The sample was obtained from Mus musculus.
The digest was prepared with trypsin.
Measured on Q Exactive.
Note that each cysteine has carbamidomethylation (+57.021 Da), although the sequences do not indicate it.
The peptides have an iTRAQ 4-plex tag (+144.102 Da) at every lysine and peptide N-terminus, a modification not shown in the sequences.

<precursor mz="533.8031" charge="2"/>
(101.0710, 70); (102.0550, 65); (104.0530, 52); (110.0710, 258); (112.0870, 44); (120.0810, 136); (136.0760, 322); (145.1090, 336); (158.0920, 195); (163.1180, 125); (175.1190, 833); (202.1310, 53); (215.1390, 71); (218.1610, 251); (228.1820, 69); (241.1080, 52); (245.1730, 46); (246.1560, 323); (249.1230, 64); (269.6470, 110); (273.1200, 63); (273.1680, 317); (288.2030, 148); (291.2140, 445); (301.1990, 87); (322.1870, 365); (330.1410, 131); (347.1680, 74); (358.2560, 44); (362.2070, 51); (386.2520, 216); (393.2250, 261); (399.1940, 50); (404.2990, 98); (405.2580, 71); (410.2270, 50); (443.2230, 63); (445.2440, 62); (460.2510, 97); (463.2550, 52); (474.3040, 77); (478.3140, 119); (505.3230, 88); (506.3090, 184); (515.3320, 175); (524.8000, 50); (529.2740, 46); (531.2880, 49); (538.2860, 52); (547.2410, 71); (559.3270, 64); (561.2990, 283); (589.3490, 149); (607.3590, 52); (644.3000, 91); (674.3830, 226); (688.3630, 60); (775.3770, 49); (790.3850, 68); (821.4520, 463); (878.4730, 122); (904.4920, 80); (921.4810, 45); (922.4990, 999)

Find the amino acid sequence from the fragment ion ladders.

Neutral precursor mass: 1065.592 Da, from m/z 533.8031 at charge 2+.

Stepping through the y ions from the C-terminus, beginning from water plus a proton (19.018):
y1 175.1190: +156.1012 = R
y3 347.1680: +172.0490 = tentatively D + G, order unknown
y4 460.2510: +113.0830 = L/I
y5 561.2990: +101.0480 = T
y6 674.3830: +113.0840 = L/I
y7 821.4520: +147.0690 = F
Gap between the last y ion and the whole peptide (MH+): 245.15 = T with the terminal +144.10

Stepping through the b ions from the N-terminus, beginning from a proton (1.007):
b1 246.1560: +245.1487 = T with the terminal +144.10
b2 393.2250: +147.0690 = F
b3 506.3090: +113.0840 = L/I
b4 607.3590: +101.0500 = T

Partial sequence: TFLTL<172.0490>R. Read L as L or I.

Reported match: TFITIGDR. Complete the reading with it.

172.0490: GD, 172.048 by calculation
Its calculated mass is 1065.594 Da, and the precursor gives 1065.592.

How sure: 99%
Explained peaks:
112.0870  R-NH3 immonium
120.0810  F immonium
145.1090  tag ion
158.0920  y1-NH3
175.1190  y1
218.1610  a1
246.1560  b1
273.1200  y2-NH3
330.1410  y3-NH3
347.1680  y3
362.2070  internal FIT
393.2250  b2
443.2230  y4-NH3
460.2510  y4
478.3140  a3
506.3090  b3
524.8000  parent-H2O(2+)
561.2990  y5
589.3490  b4-H2O
607.3590  b4
674.3830  y6
821.4520  y7